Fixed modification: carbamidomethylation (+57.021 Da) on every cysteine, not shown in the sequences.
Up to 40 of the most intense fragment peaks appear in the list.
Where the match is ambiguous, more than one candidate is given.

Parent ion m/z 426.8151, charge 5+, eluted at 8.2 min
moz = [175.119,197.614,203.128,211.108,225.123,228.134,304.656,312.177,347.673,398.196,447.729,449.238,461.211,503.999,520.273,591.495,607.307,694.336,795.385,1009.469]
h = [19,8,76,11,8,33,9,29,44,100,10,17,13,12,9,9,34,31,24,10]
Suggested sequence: VQATEKHQDQAVTSSAHHR (99%)
Formula: C87H140N32O31
Error: +1.4 ppm
Explained intensity: 73%
From protein: Centrosomal protein of 170 kDa (CEP170, Q5SW79)
Protein's organism: Homo sapiens
Neutral mass: 2129.039 Da
Labelled peaks:
175.119  y1 +R
312.177  y2 +H
449.238  y3 +H
225.123  y3^2
520.273  y4 +A
607.307  y5 +S
694.336  y6 +S
347.673  y6^2
795.385  y7 +T
398.196  y7^2
447.729  y8^2 +V
228.134  b2 +VQ
211.108  b2-17

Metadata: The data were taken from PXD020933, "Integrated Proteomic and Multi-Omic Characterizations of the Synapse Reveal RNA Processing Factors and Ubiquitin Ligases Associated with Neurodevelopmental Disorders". Species listed for the study: Homo sapiens and Mus musculus. The study maps the composition of the excitatory synapse by proteomics of postsynaptic density (PSD) preparations from human iPSC-derived induced neurons and third-trimester fetal human cortex. It also maps the interactors of the neurodevelopmental disorder proteins CUL3 and DDX3X by immunoprecipitation from adult mouse cortex, with IgG as control. Sample details: strain: hiPSC-derived induced neurons; material: induced neurons; time: 3 weeks; extract: postsynaptic density fraction. The digestion used trypsin. Measured on Q Exactive (HCD).